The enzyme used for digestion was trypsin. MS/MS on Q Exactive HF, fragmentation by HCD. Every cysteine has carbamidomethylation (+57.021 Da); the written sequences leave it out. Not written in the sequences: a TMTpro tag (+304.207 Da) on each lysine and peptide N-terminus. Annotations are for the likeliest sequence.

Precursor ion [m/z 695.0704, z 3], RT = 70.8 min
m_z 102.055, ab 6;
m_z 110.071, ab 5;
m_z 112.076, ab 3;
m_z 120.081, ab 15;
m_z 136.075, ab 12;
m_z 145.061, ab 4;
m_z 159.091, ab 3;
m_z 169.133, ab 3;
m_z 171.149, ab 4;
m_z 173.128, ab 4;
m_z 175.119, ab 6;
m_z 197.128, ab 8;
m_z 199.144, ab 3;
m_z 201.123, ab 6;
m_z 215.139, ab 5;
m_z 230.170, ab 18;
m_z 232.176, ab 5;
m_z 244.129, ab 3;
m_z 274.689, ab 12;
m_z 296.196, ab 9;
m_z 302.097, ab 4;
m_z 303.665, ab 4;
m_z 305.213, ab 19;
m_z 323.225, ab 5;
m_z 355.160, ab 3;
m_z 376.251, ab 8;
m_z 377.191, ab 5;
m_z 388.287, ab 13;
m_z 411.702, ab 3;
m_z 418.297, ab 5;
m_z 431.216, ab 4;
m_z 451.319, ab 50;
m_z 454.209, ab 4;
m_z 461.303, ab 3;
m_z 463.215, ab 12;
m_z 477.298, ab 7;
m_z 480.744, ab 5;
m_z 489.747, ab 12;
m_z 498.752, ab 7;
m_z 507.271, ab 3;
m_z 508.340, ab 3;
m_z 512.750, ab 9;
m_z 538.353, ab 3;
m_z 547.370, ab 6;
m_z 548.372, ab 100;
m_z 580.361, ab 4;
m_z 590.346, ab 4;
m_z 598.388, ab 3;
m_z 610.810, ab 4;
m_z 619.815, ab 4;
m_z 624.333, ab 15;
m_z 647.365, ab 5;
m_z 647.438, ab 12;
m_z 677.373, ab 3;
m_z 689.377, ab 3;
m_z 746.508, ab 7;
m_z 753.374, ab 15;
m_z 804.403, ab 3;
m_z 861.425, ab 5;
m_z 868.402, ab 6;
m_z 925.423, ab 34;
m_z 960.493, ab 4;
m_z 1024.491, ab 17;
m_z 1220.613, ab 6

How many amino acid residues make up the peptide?
The peptide has 14 residues.

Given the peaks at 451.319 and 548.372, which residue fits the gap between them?
The gap comes to 97.053. The residue that fits is proline (P), residue mass 97.053.

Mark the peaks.
y1 +K 451.32; y2 +P 548.37; y2^2 274.69; y3 +V 647.44; y4 +V 746.51; b1 +A 376.25; b2 +T 477.30; b3 +M[+15.9949] 624.33; b4 +E 753.37; b5 +N[+0.9840] 868.40; b6 +G 925.42; b7 +V 1024.49; b4-64 689.38; b5-64 804.40; b6-64 861.43; b7-64 960.49; b9-18 1220.61; internal VP-28 169.13; internal VV-28 171.15; internal TV-28 173.13; internal VP 197.13; internal VV 199.14; internal TV 201.12; internal LT 215.14; internal VVP 296.20; internal EN[+0.9840]G 302.10; E immonium 102.06; whole tag 305.21

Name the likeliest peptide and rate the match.
ATM[+15.9949]EN[+0.9840]GVLTVVVPK, 99%

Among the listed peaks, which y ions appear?
y1, y2, y3 and y4.